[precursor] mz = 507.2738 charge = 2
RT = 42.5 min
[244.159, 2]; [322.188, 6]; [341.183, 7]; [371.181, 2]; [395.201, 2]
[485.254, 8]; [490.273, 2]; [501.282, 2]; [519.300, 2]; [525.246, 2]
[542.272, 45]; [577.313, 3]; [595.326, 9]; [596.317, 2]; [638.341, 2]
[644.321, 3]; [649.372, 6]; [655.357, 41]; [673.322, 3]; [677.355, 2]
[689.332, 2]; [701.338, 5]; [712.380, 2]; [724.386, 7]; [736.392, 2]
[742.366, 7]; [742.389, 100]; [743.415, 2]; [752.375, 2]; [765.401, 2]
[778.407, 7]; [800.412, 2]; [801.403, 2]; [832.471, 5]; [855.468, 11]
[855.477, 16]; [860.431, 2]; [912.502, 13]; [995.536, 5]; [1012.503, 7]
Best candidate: TGLSLGYRF (very high, 99%)
Chemical formula: C47H72N12O13; Calculated monoisotopic mass: 1012.5342 Da; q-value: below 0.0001; Protein: DUF3575 domain-containing protein (D1632_17040, A0A3M7L974); Taxon: Chryseobacterium nematophagum; Observed mass: 1012.533 Da
Interpreted peaks:
- y2+, 322.188
- y3+, 485.254
- y4+, 542.272
- y5+, 655.357
- y6+, 742.389
- y7+, 855.468
- y8+, 912.502
- y4-NH3+, 525.246
- b4-H2O+, 341.183

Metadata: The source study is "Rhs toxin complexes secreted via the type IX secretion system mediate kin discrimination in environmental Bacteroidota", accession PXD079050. Derived from Chryseobacterium nematophagum. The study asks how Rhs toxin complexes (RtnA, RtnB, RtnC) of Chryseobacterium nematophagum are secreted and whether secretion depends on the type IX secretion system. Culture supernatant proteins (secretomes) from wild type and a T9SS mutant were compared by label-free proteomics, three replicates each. Conditions of this sample: material: culture supernatant (secreted proteins); time: overnight culture; extract: TCA precipitation. The enzyme used for digestion was trypsin. Tandem mass spectra were obtained on timsTOF HT.